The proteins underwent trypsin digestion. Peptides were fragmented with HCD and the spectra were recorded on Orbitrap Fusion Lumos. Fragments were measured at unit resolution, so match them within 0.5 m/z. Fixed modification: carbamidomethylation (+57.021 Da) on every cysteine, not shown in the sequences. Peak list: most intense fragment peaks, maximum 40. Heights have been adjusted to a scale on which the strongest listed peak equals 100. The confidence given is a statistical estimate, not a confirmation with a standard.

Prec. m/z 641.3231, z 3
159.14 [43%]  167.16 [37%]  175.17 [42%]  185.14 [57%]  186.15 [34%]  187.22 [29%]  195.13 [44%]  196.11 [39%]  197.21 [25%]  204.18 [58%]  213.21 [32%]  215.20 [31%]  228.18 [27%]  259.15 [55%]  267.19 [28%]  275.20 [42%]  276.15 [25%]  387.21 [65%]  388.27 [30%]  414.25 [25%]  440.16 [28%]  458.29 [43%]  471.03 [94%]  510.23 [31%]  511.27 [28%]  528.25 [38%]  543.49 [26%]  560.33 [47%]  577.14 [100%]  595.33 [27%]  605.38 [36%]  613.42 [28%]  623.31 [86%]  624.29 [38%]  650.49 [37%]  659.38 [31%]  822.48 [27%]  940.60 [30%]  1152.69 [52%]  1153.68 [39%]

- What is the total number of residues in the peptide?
  17 residues.

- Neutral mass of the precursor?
  Neutral mass = 3 × (m/z − 1.00728) = 1920.947 Da.

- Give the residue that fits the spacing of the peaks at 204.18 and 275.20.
  The interval measures 71.02 and matches alanine (A), residue mass 71.04.

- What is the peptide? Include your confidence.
    EM(ox)QAFFPDARPVEIAGK [99%]

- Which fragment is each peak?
  204.18  y2
275.20  y3
940.60  y9
471.03  y9 2+
528.25  y10 2+
1152.69  y11
577.14  y11 2+
650.49  y12 2+
623.31  b5
605.38  b10 2+
543.49  y15-H2O 3+
387.21  b3-H2O
595.33  a5
259.15  b2-H2O or y5 2+
624.29  b5 M+1
1153.68  y11 M+1

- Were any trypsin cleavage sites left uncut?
  None.

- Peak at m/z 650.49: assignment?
  m/z: 650.49 | Ion: y12 2+ | Description: the last 12 residues (FPDARPVEIAGK), charge 2+

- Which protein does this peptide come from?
  Prolyl endopeptidase-like (Tb07.26A24.30, Q57XB0), residues 308 to 324.